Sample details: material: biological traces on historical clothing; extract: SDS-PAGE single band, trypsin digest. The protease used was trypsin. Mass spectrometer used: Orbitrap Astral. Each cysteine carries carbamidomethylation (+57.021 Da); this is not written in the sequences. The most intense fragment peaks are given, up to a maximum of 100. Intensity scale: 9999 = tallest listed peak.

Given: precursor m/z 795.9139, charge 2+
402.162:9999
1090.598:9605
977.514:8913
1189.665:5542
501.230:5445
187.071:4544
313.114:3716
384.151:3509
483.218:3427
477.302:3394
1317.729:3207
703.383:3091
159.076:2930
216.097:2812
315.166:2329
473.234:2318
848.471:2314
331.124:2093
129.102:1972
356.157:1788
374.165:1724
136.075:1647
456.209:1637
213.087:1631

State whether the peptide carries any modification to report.
Yes. Modification(s): deamidation on Q10.

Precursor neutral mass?
Using (m/z − 1.00728) × 2, the mass is 1589.813 Da.

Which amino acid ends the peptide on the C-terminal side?
The residue is lysine (K).

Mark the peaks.
y4 477.30
y7 +EQ[+0.9840]I 848.47
y8 +E 977.51
y9 +I 1090.60
y10 +V 1189.67
y12 +GA 1317.73
b2 +DA 187.07
b4 +SG 331.12
b5 +A 402.16
b6 +V 501.23
y1-H2O 129.10
b4-H2O 313.11
b5-H2O 384.15
b6-H2O 483.22
a2 159.08
a5 374.17
a6 473.23
internal ASG 216.10
internal SGAV 315.17

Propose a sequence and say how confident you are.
{"DASGAVIEEQ[+0.9840]ITTKK": "95%"}

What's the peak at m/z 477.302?
At m/z 477.302: y4, corresponding to the last 4 residues (TTKK), charge 1+.